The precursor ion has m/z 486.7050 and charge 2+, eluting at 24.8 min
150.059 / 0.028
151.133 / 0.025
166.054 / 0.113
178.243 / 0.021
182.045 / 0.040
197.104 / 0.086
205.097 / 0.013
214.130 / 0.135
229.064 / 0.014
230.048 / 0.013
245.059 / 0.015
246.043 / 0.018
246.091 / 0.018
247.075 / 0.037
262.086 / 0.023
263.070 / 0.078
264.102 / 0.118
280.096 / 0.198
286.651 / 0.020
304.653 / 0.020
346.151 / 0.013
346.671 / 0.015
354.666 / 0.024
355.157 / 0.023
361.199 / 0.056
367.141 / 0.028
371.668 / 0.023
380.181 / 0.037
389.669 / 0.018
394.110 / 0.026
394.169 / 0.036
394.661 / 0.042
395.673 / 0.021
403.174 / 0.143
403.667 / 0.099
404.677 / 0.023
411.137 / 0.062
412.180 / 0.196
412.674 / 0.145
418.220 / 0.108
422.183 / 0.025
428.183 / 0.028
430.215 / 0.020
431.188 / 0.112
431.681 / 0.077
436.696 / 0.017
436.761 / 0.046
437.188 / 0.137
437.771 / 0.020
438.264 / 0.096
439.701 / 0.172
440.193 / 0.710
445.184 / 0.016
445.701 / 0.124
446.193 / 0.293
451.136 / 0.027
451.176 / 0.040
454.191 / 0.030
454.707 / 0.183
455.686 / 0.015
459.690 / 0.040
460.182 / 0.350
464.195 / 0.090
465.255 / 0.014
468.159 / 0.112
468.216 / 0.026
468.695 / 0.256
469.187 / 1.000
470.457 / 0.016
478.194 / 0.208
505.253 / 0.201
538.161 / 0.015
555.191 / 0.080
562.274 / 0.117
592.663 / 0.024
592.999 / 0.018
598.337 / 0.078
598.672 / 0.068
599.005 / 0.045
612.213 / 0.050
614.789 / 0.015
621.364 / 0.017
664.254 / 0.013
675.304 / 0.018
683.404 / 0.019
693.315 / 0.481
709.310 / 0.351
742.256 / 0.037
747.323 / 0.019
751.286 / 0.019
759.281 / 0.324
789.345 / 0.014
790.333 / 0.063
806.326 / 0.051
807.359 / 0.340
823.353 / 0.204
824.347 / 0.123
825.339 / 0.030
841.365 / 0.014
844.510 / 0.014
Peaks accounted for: y1 166.05, y2 280.10, y3 411.14, y4 468.16, y5 555.19, y6 612.21, y7 759.28, b2 214.13, b3 361.20, b4 418.22, b5 505.25, b6 562.27, b7 693.32, b8 807.36, y2-H2O 262.09, y2-NH3 263.07, y3-NH3 394.11, y4-NH3 451.14, y5-NH3 538.16, y7-NH3 742.26, b2-NH3 197.10, b7-H2O 675.30, b8-H2O 789.35, b8-NH3 790.33, b8-NH3²⁺ 395.67, precursor-CH4SO²⁺ 454.71, precursor-NH3²⁺ 478.19
Matches:
* GRFGSGMNM(+15.99) (probable)
* GRFGSGM(+15.99)NM (outside chance)
Same sequence; the site is what is uncertain.
Molecular formula: C38H61N13O13S2
Calculated monoisotopic mass: 971.3953 Da
Explained intensity: 34%
Cleavages seen: 7 of 8
Protein: Heterogeneous nuclear ribonucleoprotein M (HNRNPM, P52272)
Species: Homo sapiens
Residues whose order the peaks leave open: G1-R2

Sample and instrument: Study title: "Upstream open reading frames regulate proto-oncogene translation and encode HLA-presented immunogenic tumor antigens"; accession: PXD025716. Sampled organism(s): Homo sapiens. Recorded for this sample: material: CD34-enriched hematopoietic progenitor cells from mobilized blood; clinical group: benign (no hematological malignancy); extract: HLA class I peptides (W6/32 immunoaffinity); method: nano-LC-MS/MS, Orbitrap Fusion Lumos, CID, positive. Was there a digestion step? No, the peptides were measured without protease treatment. Fragmentation technique: CID.